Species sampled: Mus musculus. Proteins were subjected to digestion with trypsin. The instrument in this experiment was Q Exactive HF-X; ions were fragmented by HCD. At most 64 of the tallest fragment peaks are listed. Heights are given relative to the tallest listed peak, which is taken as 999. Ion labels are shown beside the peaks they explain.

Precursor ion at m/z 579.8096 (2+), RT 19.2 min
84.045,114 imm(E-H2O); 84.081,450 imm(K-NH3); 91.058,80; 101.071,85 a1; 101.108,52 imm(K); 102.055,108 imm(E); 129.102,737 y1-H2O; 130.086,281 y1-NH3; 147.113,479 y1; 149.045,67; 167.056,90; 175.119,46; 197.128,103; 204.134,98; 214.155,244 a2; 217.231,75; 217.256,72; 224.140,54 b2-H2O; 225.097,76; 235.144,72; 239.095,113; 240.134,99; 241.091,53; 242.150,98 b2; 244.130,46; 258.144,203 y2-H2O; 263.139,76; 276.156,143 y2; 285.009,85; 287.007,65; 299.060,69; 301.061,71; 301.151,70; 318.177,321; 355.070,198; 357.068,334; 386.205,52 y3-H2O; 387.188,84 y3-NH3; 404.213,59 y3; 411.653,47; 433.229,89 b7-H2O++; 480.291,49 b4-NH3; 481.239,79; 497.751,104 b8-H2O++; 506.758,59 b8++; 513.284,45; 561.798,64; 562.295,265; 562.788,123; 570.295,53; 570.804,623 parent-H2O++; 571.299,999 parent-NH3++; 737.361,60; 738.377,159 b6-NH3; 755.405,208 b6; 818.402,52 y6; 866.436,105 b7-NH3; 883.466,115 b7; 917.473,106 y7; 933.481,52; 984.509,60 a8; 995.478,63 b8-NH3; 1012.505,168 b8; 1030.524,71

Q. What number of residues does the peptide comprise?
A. It has 9 residues.

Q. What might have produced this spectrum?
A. QLVREEQEK
Confidence: firm
Also possible: -

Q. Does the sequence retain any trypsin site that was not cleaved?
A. 1; cleavage was missed after R4.